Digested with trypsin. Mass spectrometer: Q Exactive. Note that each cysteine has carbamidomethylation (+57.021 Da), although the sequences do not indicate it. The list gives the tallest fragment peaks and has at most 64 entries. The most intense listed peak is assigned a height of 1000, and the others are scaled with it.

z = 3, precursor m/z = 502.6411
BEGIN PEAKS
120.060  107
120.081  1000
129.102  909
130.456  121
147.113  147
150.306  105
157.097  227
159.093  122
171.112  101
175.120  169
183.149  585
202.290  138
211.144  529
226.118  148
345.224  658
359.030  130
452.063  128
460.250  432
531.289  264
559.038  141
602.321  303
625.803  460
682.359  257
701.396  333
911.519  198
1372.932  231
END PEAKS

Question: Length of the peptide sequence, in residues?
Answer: 15 amino acid residues.

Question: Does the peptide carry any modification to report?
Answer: Yes. Modification(s): deamidation on N12.

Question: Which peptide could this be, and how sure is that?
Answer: LSLPLAPIVAAN(deam)GIR - 0.99

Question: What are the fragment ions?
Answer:
175.120,y1
345.224,y3
460.250,y4
531.289,y5
602.321,y6
701.396,y7
911.519,y9

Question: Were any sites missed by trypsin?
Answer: No, none.

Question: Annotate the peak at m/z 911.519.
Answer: Peak at m/z 911.519, assigned y9: the last 9 residues (PIVAANGIR), charge 1+.